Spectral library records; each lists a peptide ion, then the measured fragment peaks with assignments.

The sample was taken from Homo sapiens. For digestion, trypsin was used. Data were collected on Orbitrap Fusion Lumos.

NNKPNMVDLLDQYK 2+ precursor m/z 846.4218
BEGIN PEAKS
147.112/0.10 (y1)
175.118/0.17
209.091/0.10
212.066/0.12 (b2-NH3)
226.118/0.16
229.094/0.12 (b2)
236.103/0.09
242.150/0.16
253.127/0.11
299.171/0.08
322.149/0.09
323.134/0.23
330.131/0.09
365.359/0.08
435.272/0.10
438.233/0.11 (y3)
452.222/0.13
469.314/0.10
551.922/0.08
664.307/0.23
666.345/0.09 (y5)
725.368/0.12
732.377/0.10 (y12(2+))
779.423/0.16 (y6)
828.430/0.09
829.417/0.09
837.441/0.09
853.350/0.12
876.434/0.10 (y7-H2O)
894.450/0.11 (y7)
913.416/0.12 (b8)
1026.515/0.15 (b9)
1034.494/0.21
1151.523/0.11
1158.543/0.09
1244.625/0.12
1250.634/0.09
1286.684/0.09
1301.649/0.19
1319.659/0.11
1335.657/1.00 (y11)
1351.615/0.15
1450.746/0.17
END PEAKS
Probability: 99%